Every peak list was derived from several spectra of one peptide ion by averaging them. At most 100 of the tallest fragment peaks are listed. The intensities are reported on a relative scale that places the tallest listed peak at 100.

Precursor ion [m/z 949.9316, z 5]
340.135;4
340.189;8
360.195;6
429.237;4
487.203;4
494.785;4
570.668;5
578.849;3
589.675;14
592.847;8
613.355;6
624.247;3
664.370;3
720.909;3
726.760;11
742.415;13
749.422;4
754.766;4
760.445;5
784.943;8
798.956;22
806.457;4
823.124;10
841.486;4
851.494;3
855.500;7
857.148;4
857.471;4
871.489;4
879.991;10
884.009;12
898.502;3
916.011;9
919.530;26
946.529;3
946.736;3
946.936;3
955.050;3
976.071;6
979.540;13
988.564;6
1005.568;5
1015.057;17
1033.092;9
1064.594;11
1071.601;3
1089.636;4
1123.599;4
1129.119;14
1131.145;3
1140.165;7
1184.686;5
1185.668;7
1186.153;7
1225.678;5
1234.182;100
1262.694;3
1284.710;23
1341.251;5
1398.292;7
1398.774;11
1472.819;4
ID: LGVPKDQLHPVPAMLLGALNLTPIEVAQAFQTIASGGNRAPLSALR
Estimated probability: 90%
PTMs: none
Calculated mass: 4744.6214 Da
Intensity explained: 78%
Cleavages seen: 18 of 45
Source protein: Penicillin-binding protein 1B (mrcB, P02919)
Protein's organism: Escherichia coli
Order taken from the database: L1-H9, P10-V11, P12-M14, Q28-A29, Q31-R46
Matched peaks: 340.189 internal-PIE, 494.785 b9²⁺, 570.668 b16³⁺, 589.675 b17³⁺, 592.847 b11²⁺, 613.355 b18³⁺, 726.760 b21³⁺, 742.415 b14²⁺, 760.445 b22³⁺, 798.956 b15²⁺, 806.457 y16²⁺, 823.124 y24³⁺, 855.500 b16²⁺, 879.991 y17²⁺, 884.009 b17²⁺, 919.530 b18²⁺, 946.529 p-NH3⁵⁺, 946.736 p-NH3⁵⁺ iso1, 946.936 p-NH3⁵⁺ iso2, 976.071 b19²⁺, 979.540 y19²⁺, 988.564 b9, 1015.057 y20²⁺, 1033.092 b20²⁺, 1064.594 y21²⁺, 1089.636 b21²⁺, 1129.119 y22²⁺, 1131.145 b22-H2O²⁺, 1140.165 b22²⁺, 1184.686 b11, 1185.668 y23²⁺, 1186.153 y23²⁺ iso1, 1225.678 y24-NH3²⁺, 1234.182 y24²⁺, 1284.710 y25²⁺, 1341.251 y26²⁺

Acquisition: The sample under study is from Escherichia coli. Fragmentation | HCD.